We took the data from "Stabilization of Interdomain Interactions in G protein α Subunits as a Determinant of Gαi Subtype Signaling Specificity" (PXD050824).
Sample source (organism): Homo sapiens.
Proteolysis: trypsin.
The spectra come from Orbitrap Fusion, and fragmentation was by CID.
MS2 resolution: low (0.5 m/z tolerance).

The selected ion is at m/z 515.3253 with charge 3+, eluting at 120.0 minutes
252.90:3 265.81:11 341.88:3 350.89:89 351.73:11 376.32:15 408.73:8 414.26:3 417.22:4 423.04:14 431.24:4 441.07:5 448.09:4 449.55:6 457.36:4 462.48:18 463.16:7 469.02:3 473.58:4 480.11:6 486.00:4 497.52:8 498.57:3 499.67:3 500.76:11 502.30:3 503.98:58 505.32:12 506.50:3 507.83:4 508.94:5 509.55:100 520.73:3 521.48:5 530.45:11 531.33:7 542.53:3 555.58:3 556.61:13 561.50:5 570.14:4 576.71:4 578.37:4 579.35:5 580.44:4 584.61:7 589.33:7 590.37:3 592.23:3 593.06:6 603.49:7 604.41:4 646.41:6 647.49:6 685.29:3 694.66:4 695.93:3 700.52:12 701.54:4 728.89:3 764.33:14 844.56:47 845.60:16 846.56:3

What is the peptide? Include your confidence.
  [TMT6plex]-FVLGPTPVQK[TMT6plex] | 0.99

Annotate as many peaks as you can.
{"509.55": "precursor-H2O^3", "350.89": "y4^2", "844.56": "b6", "462.48": "b7-H2O^2", "845.60": "b6 iso1", "376.32": "y1", "423.04": "b6^2", "700.52": "y4", "603.49": "y3", "646.41": "b4", "701.54": "y4 iso1"}

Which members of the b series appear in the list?
b4 and b6.

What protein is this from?
Fibroblast growth factor receptor substrate 2 (FRS2, Q8WU20), residues 251 to 260.

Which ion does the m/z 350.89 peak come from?
Peak m/z 350.89 -> y4^2: the last 4 residues (PVQK), charge 2+.